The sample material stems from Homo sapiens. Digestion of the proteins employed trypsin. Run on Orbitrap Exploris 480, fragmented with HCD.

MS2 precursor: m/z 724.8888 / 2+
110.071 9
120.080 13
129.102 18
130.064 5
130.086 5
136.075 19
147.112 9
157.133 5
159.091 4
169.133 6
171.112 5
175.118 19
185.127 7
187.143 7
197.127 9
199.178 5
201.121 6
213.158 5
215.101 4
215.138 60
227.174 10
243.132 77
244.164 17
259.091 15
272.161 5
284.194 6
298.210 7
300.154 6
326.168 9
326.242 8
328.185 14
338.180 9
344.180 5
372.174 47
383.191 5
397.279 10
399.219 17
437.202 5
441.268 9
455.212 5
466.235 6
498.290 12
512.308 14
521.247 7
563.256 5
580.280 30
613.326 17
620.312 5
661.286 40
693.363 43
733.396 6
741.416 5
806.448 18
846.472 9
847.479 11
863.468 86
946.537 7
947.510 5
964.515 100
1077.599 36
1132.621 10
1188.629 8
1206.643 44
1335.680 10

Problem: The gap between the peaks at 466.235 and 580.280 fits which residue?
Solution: The peaks are 114.045 apart, matching asparagine (N) with residue mass 114.043.

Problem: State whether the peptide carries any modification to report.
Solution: No.

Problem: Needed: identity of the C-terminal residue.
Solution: R (arginine).

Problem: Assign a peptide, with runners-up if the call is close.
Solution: IEELTGLLNQYR
Chance of being right: 99%
Could also be: none close

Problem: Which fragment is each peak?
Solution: [(964.515, "y8+"), (863.468, "y7+"), (243.132, "b2+"), (215.138, "a2+"), (372.174, "b3+"), (1206.643, "y10+"), (693.363, "y5+"), (1077.599, "y9+"), (580.280, "y4+"), (136.075, "immonium Y"), (175.118, "y1+"), (806.448, "y6+"), (259.091, "internal EE"), (227.174, "internal LL"), (1335.680, "y11+"), (338.180, "y2+"), (1188.629, "y10-H2O+"), (284.194, "internal GLL"), (466.235, "y3+"), (199.178, "internal LL-CO"), (272.161, "internal LTG"), (344.180, "a3+"), (563.256, "y4-NH3+"), (171.112, "internal GL")]

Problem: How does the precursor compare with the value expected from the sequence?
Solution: The calculated value is m/z 724.8908, and the resulting error is -2.8 ppm.

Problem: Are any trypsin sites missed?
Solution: Zero missed sites.

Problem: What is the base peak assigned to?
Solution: mz=964.515; ion=y8+; description=the last 8 residues (TGLLNQYR), charge 1+

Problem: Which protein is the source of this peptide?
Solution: Liprin-beta-2 (PPFIBP2, Q8ND30), residues 300 to 311.